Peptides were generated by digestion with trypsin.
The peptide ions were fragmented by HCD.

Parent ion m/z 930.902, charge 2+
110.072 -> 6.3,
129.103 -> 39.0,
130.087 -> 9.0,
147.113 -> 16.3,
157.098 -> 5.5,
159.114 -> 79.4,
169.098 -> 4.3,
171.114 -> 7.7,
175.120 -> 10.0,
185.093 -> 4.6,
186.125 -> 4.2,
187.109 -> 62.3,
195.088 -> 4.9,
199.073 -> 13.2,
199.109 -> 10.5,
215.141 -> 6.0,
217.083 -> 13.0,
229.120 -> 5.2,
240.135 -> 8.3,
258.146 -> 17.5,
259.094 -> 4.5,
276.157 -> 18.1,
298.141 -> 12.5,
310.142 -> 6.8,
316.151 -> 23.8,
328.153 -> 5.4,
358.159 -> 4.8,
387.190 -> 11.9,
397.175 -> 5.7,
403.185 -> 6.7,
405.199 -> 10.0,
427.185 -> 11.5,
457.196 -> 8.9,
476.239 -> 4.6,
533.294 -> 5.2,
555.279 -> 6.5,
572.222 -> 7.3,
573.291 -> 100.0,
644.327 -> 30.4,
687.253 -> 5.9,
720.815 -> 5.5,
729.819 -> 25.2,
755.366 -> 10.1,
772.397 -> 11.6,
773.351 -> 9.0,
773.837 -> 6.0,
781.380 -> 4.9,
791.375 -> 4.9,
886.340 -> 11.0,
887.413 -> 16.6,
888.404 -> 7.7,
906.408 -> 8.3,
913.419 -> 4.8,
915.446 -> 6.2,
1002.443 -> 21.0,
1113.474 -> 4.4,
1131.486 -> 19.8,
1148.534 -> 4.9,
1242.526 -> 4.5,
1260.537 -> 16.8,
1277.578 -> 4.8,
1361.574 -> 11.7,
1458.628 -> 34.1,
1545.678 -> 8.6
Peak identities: 147.113 y1, 276.157 y2, 405.199 y3, 476.239 y4, 573.291 y5, 644.327 y6, 887.413 y8, 1002.443 y9, 1131.486 y10, 1260.537 y11, 1361.574 y12, 1458.628 y13, 729.819 y13++, 1545.678 y14, 187.109 b2, 316.151 b3, 403.185 b4, 129.103 y1-H2O, 130.087 y1-NH3, 258.146 y2-H2O, 387.190 y3-H2O, 555.279 y5-H2O, 755.366 y7-NH3, 1113.474 y10-H2O, 1242.526 y11-H2O, 720.815 y13-H2O++, 169.098 b2-H2O, 298.141 b3-H2O, 159.114 a2, 157.098 int SP-CO, 171.114 int PT-CO, 185.093 int SP, 199.073 int ES-H2O, 199.109 int PT, 217.083 int ES, 229.120 int VE, 240.135 int APA, 259.094 int EE, 310.142 int PTE-H2O, 328.153 int PTE, 427.185 int PAEE, 457.196 int PTEE, 572.222 int PTEED, 687.253 int PTEEDD
Candidates, best first:
#1 SVESPTEEDDQAPAEEK	firm
Modifications: none | Formula: C75H117N19O36 | Share of listed intensity explained: 85%